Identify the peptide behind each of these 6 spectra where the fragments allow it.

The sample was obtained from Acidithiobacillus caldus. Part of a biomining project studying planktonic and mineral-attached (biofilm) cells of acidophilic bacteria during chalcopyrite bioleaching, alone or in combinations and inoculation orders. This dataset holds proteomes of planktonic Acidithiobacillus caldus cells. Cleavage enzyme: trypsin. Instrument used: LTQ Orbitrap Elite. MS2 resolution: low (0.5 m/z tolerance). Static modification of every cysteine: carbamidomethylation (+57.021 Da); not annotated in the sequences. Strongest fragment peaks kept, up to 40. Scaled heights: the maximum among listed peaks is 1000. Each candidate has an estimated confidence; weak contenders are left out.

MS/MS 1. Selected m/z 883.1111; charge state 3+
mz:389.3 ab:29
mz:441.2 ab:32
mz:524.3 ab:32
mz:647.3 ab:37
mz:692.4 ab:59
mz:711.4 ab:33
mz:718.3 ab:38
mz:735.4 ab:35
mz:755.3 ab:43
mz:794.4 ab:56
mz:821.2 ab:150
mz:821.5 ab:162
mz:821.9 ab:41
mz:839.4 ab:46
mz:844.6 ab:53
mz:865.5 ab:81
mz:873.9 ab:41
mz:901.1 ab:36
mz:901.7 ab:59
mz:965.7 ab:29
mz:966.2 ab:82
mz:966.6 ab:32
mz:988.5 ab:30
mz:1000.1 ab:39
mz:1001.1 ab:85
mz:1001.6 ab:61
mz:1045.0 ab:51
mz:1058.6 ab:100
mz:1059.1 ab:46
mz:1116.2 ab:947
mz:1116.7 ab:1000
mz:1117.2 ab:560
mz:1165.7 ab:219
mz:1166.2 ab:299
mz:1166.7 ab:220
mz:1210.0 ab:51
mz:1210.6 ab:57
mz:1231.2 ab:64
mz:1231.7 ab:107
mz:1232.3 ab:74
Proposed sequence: ADMVDDAELLELVEMEVRELLSK
P(correct): 90%
Identified fragments:
ion	m/z
y15^2	901.1
y16^2	965.7
y17^2	1001.1
y18^2	1058.6
y19^2	1116.2
y20^2	1165.7
y21^2	1231.2
y21^3	821.5
b6	647.3
b7	718.3

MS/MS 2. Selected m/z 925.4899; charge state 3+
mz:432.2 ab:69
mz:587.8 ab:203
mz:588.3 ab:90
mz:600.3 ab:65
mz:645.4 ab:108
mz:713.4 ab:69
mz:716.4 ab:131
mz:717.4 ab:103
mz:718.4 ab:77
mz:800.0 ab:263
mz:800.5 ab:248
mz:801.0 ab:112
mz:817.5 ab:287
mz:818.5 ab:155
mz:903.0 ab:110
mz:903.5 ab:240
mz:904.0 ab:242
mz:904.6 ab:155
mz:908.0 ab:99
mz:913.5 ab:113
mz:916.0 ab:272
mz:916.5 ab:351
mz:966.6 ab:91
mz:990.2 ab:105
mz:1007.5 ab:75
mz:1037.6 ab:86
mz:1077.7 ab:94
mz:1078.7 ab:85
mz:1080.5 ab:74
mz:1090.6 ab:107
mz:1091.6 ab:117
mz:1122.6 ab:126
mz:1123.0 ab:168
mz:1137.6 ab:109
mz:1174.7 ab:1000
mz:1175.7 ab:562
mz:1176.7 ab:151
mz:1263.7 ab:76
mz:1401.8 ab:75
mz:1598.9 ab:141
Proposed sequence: NTAYIPAGTIITGVLLNGMQASTGPSAR
P(correct): 60%
Alternatives: other (40%)
Identified fragments:
ion	m/z
y6	588.3
y13^2	645.4
b16	1598.9
b16^2	800.0
b4-H2O	432.2
b7-H2O	713.4

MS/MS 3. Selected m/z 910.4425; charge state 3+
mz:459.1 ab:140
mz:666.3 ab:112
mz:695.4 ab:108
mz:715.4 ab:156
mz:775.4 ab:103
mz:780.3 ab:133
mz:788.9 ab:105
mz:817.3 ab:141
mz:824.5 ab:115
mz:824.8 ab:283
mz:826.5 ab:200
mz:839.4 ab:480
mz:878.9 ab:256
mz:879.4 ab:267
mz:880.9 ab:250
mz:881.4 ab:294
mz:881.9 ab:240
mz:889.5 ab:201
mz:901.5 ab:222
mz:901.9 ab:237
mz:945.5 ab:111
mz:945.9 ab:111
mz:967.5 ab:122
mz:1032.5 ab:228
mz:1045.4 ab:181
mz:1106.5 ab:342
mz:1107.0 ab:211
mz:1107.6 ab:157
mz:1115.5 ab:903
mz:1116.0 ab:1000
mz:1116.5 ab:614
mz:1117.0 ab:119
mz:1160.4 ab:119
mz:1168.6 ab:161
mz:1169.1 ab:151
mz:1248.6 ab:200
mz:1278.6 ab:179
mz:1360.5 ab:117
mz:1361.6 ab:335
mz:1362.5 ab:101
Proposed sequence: EELKPSGLDGISDDQINDHWGLYK
P(correct): 60%
Alternatives: other (40%)
Identified fragments:
ion	m/z
y5	666.3
y8	1032.5
y15^2	881.4
y20^2	1116.0
y22^3	824.8
y7-NH3	901.5
y20-H2O^2	1106.5
a8	826.5

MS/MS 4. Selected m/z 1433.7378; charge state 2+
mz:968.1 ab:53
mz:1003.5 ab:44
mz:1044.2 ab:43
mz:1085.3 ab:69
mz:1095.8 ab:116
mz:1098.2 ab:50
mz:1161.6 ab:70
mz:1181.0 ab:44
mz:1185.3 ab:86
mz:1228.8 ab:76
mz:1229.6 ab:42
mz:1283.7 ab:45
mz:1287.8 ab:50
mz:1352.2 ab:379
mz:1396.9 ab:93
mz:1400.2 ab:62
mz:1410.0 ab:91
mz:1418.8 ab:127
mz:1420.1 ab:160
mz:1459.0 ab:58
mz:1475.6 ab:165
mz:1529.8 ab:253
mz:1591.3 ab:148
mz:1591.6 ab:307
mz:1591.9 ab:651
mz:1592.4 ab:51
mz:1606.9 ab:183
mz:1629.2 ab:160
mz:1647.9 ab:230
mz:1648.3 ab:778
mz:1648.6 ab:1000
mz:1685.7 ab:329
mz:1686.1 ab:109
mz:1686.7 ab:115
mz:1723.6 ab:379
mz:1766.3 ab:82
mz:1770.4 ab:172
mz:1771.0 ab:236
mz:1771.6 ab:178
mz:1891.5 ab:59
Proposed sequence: no confident match

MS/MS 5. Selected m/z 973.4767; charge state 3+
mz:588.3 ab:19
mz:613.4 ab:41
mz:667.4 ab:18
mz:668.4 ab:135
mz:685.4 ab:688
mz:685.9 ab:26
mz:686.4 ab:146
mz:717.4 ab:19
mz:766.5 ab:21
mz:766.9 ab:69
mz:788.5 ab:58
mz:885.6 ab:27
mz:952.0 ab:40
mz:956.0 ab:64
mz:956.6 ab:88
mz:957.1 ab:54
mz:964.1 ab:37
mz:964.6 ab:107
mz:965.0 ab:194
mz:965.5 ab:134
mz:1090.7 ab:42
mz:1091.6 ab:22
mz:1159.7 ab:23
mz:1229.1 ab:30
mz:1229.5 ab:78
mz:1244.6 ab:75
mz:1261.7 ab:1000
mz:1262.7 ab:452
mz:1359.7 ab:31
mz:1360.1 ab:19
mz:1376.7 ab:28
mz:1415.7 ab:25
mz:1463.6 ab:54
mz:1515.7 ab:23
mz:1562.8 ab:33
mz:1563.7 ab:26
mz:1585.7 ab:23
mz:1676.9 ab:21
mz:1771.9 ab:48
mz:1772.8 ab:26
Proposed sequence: unassigned

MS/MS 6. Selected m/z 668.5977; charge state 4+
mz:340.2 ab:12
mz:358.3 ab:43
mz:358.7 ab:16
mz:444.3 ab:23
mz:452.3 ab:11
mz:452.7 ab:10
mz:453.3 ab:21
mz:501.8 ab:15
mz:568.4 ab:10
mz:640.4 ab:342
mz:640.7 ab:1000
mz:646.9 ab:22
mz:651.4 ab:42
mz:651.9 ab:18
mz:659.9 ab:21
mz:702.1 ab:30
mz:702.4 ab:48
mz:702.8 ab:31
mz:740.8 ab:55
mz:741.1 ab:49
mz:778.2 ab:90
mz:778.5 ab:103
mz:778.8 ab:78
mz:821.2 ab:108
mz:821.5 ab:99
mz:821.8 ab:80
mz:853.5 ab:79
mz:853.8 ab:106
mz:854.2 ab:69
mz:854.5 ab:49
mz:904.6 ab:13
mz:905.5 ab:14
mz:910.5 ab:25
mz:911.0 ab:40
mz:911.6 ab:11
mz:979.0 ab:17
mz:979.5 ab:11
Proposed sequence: LPELDADFARELGIEDGDVATLRR
P(correct): 90%
Identified fragments:
ion	m/z
y3	444.3
y6^2	358.3
y12^2	651.4
y17^3	640.4
y21^3	778.5
y22^3	821.2
y23^3	853.8
b4	453.3